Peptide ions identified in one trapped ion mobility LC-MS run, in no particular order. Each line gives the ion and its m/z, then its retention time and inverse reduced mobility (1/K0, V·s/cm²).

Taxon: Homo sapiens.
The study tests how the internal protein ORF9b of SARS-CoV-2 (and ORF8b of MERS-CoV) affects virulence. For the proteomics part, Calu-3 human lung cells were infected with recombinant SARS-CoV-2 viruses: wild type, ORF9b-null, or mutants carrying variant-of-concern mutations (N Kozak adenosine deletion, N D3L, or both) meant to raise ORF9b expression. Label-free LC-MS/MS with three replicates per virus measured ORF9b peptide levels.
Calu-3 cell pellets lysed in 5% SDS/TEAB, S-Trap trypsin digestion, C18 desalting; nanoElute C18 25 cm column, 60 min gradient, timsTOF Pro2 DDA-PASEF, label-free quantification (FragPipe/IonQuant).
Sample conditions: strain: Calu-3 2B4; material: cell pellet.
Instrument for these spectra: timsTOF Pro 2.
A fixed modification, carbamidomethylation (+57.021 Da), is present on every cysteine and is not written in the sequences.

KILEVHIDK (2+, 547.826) RT 18.6 min; 1/K0 = 0.847
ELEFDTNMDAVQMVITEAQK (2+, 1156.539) RT 51.4 min; 1/K0 = 1.272
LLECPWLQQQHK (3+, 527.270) RT 32.2 min; 1/K0 = 0.806
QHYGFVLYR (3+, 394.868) RT 28.7 min; 1/K0 = 0.731
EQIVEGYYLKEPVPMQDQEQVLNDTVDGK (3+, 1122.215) RT 43.6 min; 1/K0 = 1.122
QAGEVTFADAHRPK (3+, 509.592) RT 15.1 min; 1/K0 = 0.785
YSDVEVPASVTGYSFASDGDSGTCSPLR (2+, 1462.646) RT 43.4 min; 1/K0 = 1.377
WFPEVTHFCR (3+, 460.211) RT 36.2 min; 1/K0 = 0.794
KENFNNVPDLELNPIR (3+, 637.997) RT 38.9 min; 1/K0 = 0.882
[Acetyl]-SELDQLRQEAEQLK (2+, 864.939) RT 43.9 min; 1/K0 = 1.161
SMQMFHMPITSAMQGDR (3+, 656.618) RT 40.4 min; 1/K0 = 0.855
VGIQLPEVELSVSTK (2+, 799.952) RT 45.5 min; 1/K0 = 1.084
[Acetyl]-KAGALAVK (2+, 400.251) RT 20.0 min; 1/K0 = 0.748
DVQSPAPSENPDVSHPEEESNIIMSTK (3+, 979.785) RT 34.6 min; 1/K0 = 1.026
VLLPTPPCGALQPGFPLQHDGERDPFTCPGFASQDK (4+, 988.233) RT 46.7 min; 1/K0 = 1.084
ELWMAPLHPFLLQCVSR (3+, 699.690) RT 50.6 min; 1/K0 = 0.901
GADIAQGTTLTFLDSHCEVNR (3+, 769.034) RT 38.6 min; 1/K0 = 0.974
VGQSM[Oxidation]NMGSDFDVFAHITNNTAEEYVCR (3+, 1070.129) RT 45.8 min; 1/K0 = 1.059
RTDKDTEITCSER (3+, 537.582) RT 9.0 min; 1/K0 = 0.814
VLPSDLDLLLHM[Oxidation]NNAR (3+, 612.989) RT 42.9 min; 1/K0 = 0.880
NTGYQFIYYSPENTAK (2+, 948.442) RT 38.1 min; 1/K0 = 1.113
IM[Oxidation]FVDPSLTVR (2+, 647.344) RT 40.3 min; 1/K0 = 0.942
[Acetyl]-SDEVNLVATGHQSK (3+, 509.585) RT 30.7 min; 1/K0 = 0.812
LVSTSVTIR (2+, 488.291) RT 24.0 min; 1/K0 = 0.811
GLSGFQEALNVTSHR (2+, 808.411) RT 35.2 min; 1/K0 = 1.098
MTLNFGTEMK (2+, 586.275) RT 36.0 min; 1/K0 = 0.903
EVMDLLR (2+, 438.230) RT 39.3 min; 1/K0 = 0.820
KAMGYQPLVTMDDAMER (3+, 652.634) RT 37.1 min; 1/K0 = 0.882
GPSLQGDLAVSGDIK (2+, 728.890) RT 34.9 min; 1/K0 = 1.003
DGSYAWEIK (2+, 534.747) RT 33.3 min; 1/K0 = 0.844
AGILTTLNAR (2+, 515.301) RT 31.5 min; 1/K0 = 0.849
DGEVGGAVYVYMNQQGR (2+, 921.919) RT 37.8 min; 1/K0 = 1.203
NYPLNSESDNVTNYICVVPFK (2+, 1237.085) RT 48.3 min; 1/K0 = 1.294
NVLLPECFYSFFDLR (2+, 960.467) RT 56.3 min; 1/K0 = 1.134
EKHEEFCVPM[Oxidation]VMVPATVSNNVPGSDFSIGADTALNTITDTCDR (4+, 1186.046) RT 50.4 min; 1/K0 = 1.073
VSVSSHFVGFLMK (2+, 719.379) RT 39.5 min; 1/K0 = 1.041
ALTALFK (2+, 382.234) RT 32.9 min; 1/K0 = 0.730
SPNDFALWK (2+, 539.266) RT 37.7 min; 1/K0 = 0.843
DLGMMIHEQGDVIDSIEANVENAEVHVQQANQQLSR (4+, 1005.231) RT 53.4 min; 1/K0 = 1.166
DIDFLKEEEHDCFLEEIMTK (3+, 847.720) RT 49.4 min; 1/K0 = 0.991
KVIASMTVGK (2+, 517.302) RT 15.6 min; 1/K0 = 0.839
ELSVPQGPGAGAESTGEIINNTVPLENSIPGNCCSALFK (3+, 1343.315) RT 49.4 min; 1/K0 = 1.302
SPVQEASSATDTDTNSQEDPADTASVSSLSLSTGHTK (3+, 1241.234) RT 34.3 min; 1/K0 = 1.111
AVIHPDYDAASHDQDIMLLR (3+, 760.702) RT 37.2 min; 1/K0 = 0.934
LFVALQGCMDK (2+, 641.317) RT 37.2 min; 1/K0 = 0.956
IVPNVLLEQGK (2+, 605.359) RT 35.2 min; 1/K0 = 0.918
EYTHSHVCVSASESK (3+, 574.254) RT 11.2 min; 1/K0 = 0.810
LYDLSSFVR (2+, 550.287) RT 42.1 min; 1/K0 = 0.894
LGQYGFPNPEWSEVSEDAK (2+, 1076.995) RT 42.5 min; 1/K0 = 1.214
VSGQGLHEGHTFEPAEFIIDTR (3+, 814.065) RT 38.6 min; 1/K0 = 1.063
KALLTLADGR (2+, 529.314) RT 23.6 min; 1/K0 = 0.866
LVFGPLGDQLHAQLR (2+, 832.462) RT 41.5 min; 1/K0 = 1.146
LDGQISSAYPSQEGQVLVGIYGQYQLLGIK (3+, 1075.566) RT 52.6 min; 1/K0 = 1.231
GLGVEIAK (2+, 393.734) RT 23.8 min; 1/K0 = 0.764
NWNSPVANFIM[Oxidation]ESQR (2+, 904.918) RT 43.6 min; 1/K0 = 1.099
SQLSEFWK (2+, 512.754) RT 35.4 min; 1/K0 = 0.835
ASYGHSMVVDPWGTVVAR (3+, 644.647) RT 39.2 min; 1/K0 = 0.858
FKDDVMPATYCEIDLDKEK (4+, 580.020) RT 35.3 min; 1/K0 = 0.900
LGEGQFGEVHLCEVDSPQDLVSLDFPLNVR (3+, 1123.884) RT 52.3 min; 1/K0 = 1.098
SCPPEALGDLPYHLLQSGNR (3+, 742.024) RT 43.5 min; 1/K0 = 0.917
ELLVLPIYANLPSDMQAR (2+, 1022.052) RT 52.4 min; 1/K0 = 1.193
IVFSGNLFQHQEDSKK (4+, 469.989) RT 29.7 min; 1/K0 = 0.747
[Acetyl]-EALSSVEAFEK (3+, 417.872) RT 27.1 min; 1/K0 = 0.784